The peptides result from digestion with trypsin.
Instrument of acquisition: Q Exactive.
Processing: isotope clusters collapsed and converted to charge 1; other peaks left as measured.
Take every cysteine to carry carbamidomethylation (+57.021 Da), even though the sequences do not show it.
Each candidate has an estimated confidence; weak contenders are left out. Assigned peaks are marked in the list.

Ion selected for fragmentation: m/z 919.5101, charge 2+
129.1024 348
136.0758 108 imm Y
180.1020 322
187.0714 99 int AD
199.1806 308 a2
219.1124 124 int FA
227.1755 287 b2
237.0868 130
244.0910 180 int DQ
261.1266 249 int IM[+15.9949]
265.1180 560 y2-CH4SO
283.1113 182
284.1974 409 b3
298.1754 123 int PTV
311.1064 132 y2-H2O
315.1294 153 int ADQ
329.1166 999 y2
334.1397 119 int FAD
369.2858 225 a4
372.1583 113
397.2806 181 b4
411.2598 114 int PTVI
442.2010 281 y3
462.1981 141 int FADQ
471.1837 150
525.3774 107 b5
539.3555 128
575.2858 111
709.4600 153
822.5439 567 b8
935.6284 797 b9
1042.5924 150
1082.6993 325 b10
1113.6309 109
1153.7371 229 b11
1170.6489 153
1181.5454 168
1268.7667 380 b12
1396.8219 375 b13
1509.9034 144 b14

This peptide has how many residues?
Residue count: 16.

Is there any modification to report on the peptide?
Yes. To report: oxidation on M15.

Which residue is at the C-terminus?
Y, that is, tyrosine.

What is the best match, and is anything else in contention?
ILGLKPTVIFADQIM[+15.9949]Y, probability 0.99

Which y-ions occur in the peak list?
y2 and y3.